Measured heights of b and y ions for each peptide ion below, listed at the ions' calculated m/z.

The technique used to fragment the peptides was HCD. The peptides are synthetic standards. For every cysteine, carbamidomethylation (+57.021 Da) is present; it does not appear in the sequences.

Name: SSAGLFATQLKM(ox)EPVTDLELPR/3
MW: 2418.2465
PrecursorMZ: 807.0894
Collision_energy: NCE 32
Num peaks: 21
175.071 11 b2
175.119 17 y1
272.172 32 y2
303.130 59 b4
385.256 34 y3
416.214 20 b5
514.298 23 y4
520.293 26 y9++
627.382 60 y5
722.379 21 y12++
742.409 36 y6
778.921 31 y13++
843.457 98 y7
893.474 23 y15++
928.993 30 y16++
942.525 22 y8
1002.527 62 y17++
1039.578 100 y9
1168.621 29 y10
1251.640 31 b12
1315.656 29 y11

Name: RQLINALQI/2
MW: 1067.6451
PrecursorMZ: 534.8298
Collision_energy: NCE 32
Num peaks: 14
132.102 8 y1
256.171 4 b4++
260.160 13 y2
285.167 1 b2
313.193 12 b5++
348.711 18 b6++
373.245 1 y3
398.251 8 b3
405.253 1 b7++
511.335 11 b4
625.378 43 b5
696.415 100 b6
809.499 71 b7
937.558 17 b8

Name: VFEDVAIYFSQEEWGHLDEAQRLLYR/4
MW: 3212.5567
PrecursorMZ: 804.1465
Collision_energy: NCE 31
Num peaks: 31
175.119 26 y1
247.144 90 b2
376.187 16 b3
460.277 9 y7++
491.214 59 b4
524.799 12 y8++
582.312 8 y9++
590.282 15 b5
638.854 13 y10++
638.987 3 y15+++
661.319 18 b6
681.673 5 y16+++
707.383 20 y11++
710.684 36 y17+++
735.894 50 y12++
759.706 33 y18+++
774.403 6 b7
814.061 46 y19+++
828.934 41 y13++
851.756 10 y20+++
875.435 12 y21+++
893.455 33 y14++
957.977 44 y15++
1022.006 23 y16++
1048.590 12 y8
1065.522 100 y17++
1084.535 6 b9
1139.056 79 y18++
1220.588 85 y19++
1277.130 14 y20++
1312.648 15 y21++